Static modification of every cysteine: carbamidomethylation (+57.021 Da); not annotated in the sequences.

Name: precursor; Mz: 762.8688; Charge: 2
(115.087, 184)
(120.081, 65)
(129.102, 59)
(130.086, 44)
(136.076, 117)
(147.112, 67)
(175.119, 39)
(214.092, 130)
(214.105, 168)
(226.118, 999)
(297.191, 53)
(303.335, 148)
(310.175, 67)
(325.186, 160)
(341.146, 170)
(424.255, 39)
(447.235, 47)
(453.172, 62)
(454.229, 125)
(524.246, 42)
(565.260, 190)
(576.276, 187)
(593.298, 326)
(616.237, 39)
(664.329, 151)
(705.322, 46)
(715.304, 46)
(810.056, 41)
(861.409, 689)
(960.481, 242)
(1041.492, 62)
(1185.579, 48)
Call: [-17.0265]-QLDPQVVGEEHYK
Estimated confidence: 0.99
Molecular formula: C68H101N17O23; Theoretical neutral mass: 1523.7256 Da; Intensity explained: 79%; Cleavages seen: 8 of 12; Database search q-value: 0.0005; Observed mass: 1523.723 Da; Order not shown by the fragments: Q1-D3, P4-Q5, V7-G8
Peak identities:
129.102,y1-H2O
130.086,y1-NH3
136.076,Y immonium
147.112,y1
226.118,internal-PQ
310.175,y2
325.186,internal-PQV
341.146,internal-DPQ
424.255,internal-PQVV
447.235,y3
453.172,internal-GEEH
454.229,internal-LDPQ
565.260,b5
576.276,y4
593.298,y10²⁺
664.329,b6
705.322,y5
861.409,y7
960.481,y8
1185.579,y10

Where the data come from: Digestion enzyme: trypsin. The peptides were measured on Q Exactive HF.